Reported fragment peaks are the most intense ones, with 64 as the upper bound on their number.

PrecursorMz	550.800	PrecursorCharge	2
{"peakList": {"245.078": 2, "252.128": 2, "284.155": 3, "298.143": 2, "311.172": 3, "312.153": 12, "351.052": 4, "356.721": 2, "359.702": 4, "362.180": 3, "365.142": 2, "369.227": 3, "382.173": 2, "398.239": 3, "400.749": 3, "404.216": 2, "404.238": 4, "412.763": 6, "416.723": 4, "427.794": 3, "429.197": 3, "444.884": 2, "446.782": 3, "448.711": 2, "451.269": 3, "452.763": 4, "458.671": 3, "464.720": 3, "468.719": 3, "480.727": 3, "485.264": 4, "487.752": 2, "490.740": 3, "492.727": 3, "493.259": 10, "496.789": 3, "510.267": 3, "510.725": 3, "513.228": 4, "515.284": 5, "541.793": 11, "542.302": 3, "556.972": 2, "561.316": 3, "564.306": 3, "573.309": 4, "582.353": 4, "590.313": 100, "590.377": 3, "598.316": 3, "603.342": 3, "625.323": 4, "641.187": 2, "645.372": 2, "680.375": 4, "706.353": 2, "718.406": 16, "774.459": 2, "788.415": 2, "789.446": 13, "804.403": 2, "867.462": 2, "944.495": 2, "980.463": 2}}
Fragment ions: b3 312.153 | y7(2+) 359.702 | KPAT internal 398.239 | y4-H2O 404.216 | y5 493.259 | p-H2O(2+) 541.793 | y6 590.313 | y7 718.406 | y8 789.446 | b9 867.462
Proposed sequence: (-17.03)-QSIAKPATSSK (confidence 0.99)
Modified residues: cyclisation to pyroglutamate on the N-terminus; Molecular formula: C47H81N13O17; Matched intensity: 52%; Bond coverage: 5 of 10; Residues whose order the peaks leave open: Q1-I3, A7-S9, S10-K11

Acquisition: The origin of the sample is Sus scrofa domesticus. The sample: strain: WSL (wild boar lung cell line); material: cells; genotype: overexpression of ASFV pI73R-GFP. The proteins had been digested by trypsin. What were the spectra measured on? timsTOF Pro.